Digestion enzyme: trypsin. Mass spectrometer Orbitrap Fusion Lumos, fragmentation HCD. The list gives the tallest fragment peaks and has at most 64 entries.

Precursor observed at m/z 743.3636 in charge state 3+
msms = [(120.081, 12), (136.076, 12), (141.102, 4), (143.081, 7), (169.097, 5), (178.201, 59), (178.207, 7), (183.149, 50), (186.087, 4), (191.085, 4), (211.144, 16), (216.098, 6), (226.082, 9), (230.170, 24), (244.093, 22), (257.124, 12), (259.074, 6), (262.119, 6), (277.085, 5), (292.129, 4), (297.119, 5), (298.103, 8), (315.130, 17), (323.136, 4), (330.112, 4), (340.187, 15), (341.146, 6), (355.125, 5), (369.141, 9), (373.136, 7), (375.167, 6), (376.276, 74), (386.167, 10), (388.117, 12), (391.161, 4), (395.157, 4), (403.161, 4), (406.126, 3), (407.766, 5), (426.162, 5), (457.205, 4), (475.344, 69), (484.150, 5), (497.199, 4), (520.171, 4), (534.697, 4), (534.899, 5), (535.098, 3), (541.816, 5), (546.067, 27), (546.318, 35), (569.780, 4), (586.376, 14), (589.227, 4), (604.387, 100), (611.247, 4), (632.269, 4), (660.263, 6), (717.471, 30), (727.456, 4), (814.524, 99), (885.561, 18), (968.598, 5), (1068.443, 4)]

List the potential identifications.
AANEAGYFNEEM[+15.9949]APIEVK[+229.1629]
ID confidence: high

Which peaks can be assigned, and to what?
376.276,y1
475.344,y2
604.387,y3
717.471,y4
814.524,y5
407.766,y5^2
885.561,y6
143.081,b2
257.124,b3
386.167,b4
457.205,b5
586.376,y3-H2O
968.598,y7-CH4SO
369.141,b4-NH3
497.199,b6-NH3
660.263,b7-NH3
141.102,int. AP-CO
169.097,int. AP
183.149,int. PI-CO
186.087,int. AN
211.144,int. PI
216.098,int. NE-CO
226.082,int. NE-H2O
244.093,int. NE
259.074,int. EM[+15.9949]-H2O
262.119,int. FN
277.085,int. EM[+15.9949]
292.129,int. AGY
297.119,int. ANE-H2O
315.130,int. ANE
340.187,int. PIE
355.125,int. NEE-H2O
373.136,int. NEE
388.117,int. EEM[+15.9949]-H2O
391.161,int. FNE
406.126,int. EEM[+15.9949]
520.171,int. NEEM[+15.9949]
120.081,immonium F
136.076,immonium Y
230.170,intact tag

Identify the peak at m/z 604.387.
The ion observed at m/z 604.387 is y3. It represents the last 3 residues (EVK), charge 1+.

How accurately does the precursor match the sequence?
Since the calculated m/z is 743.3629, the error works out to +0.9 ppm.